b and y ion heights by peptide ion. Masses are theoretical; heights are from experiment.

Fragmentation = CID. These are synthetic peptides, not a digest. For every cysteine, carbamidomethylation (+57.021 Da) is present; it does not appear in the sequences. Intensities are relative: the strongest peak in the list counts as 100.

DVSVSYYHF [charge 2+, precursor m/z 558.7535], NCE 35
<peaks>
x=166.086 rel_int=3 label=y1
x=215.103 rel_int=23 label=b2
x=302.135 rel_int=8 label=b3
x=303.145 rel_int=3 label=y2
x=401.203 rel_int=9 label=b4
x=451.706 rel_int=8 label=y7^2
x=466.208 rel_int=13 label=y3
x=476.214 rel_int=13 label=b8^2
x=488.235 rel_int=11 label=b5
x=501.240 rel_int=3 label=y8^2
x=629.272 rel_int=18 label=y4
x=651.298 rel_int=5 label=b6
x=716.304 rel_int=79 label=y5
x=814.362 rel_int=3 label=b7
x=815.372 rel_int=18 label=y6
x=902.404 rel_int=100 label=y7
x=951.421 rel_int=8 label=b8
</peaks>

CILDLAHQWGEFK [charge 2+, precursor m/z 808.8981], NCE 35
<peaks>
x=274.122 rel_int=15 label=b2
x=294.181 rel_int=25 label=y2
x=387.206 rel_int=12 label=b3
x=397.695 rel_int=3 label=y6^2
x=412.210 rel_int=3 label=b7^2
x=423.224 rel_int=5 label=y3
x=466.225 rel_int=3 label=y7^2
x=476.239 rel_int=2 label=b8^2
x=480.245 rel_int=30 label=y4
x=501.743 rel_int=8 label=y8^2
x=502.233 rel_int=37 label=b4
x=558.285 rel_int=7 label=y9^2
x=569.279 rel_int=7 label=b9^2
x=597.790 rel_int=2 label=b10^2
x=615.317 rel_int=20 label=b5
x=662.311 rel_int=10 label=b11^2
x=666.325 rel_int=40 label=y5
x=672.341 rel_int=47 label=y11^2
x=686.354 rel_int=17 label=b6
x=728.883 rel_int=3 label=y12^2
x=735.845 rel_int=13 label=b12^2
x=794.383 rel_int=50 label=y6
x=823.413 rel_int=27 label=b7
x=931.442 rel_int=100 label=y7
x=951.472 rel_int=38 label=b8
x=1002.479 rel_int=80 label=y8
x=1115.563 rel_int=38 label=y9
x=1137.551 rel_int=28 label=b9
x=1194.572 rel_int=8 label=b10
x=1230.590 rel_int=42 label=y10
x=1323.615 rel_int=47 label=b11
x=1343.674 rel_int=37 label=y11
x=1470.683 rel_int=15 label=b12
</peaks>

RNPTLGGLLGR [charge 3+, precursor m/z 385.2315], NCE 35
<peaks>
x=173.116 rel_int=4 label=y3^2
x=175.119 rel_int=5 label=y1
x=229.658 rel_int=6 label=y4^2
x=232.140 rel_int=44 label=y2
x=235.130 rel_int=6 label=b4^2
x=258.169 rel_int=8 label=y5^2
x=271.151 rel_int=3 label=b2
x=286.679 rel_int=28 label=y6^2
x=291.672 rel_int=7 label=b5^2
x=320.182 rel_int=19 label=b6^2
x=343.221 rel_int=9 label=y7^2
x=345.224 rel_int=46 label=y3
x=348.693 rel_int=13 label=b7^2
x=368.204 rel_int=4 label=b3
x=405.235 rel_int=67 label=b8^2
x=458.309 rel_int=7 label=y4
x=461.777 rel_int=100 label=b9^2
x=469.252 rel_int=8 label=b4
x=490.288 rel_int=3 label=b10^2
x=515.330 rel_int=14 label=y5
x=572.352 rel_int=28 label=y6
x=582.336 rel_int=18 label=b5
x=639.357 rel_int=7 label=b6
x=685.436 rel_int=4 label=y7
x=696.379 rel_int=9 label=b7
x=809.463 rel_int=6 label=b8
</peaks>